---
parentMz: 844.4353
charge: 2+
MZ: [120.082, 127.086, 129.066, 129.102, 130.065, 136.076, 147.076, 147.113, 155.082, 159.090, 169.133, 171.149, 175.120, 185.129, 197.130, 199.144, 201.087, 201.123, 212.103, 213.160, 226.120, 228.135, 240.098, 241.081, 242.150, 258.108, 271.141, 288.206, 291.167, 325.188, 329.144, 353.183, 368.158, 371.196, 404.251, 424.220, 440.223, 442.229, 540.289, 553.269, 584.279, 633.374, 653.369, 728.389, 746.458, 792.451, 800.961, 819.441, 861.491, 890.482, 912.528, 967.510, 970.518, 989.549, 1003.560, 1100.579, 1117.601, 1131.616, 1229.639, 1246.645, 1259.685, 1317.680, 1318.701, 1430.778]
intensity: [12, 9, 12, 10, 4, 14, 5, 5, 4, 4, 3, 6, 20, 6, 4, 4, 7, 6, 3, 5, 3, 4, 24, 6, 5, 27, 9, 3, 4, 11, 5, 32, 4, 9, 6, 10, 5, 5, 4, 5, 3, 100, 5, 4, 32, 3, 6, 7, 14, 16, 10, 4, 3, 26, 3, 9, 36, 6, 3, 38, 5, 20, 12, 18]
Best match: EQLAEQQDIPTFLR (99%)
Calculated monoisotopic mass: 1686.8577 Da
Matched intensity: 66%
Bonds covered: 10 of 13
Neutral mass: 1686.856 Da
Order not fixed by the main ion series: E1-Q2, P10-F12
Peak assignments: 175.120 = y1+, 288.206 = y2+, 633.374 = y5+, 746.458 = y6+, 861.491 = y7+, 989.549 = y8+, 1117.601 = y9+, 1246.645 = y10+, 1317.680 = y11+, 1430.778 = y12+, 258.108 = b2+, 371.196 = b3+, 442.229 = b4+, 1100.579 = y9-NH3+, 1229.639 = y10-NH3+, 240.098 = b2-H2O+, 241.081 = b2-NH3+, 353.183 = b3-H2O+, 424.220 = b4-H2O+, 553.269 = b5-H2O+, 185.129 = int. LA, 201.087 = int. AE, 242.150 = int. QL, 120.082 = immonium F

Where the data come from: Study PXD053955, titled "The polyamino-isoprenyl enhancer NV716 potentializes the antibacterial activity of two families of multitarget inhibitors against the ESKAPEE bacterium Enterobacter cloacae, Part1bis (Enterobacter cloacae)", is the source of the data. In terms of species, the sample is from Enterobacter cloacae. Recorded for this sample: strain: ATCC 23355; material: cell lysate; extract: streptavidin enrichment of click-labelled proteins. Protease: trypsin. For these measurements the instrument was Q Exactive Plus. Charge deconvolution was applied to those fragments whose charge was readable.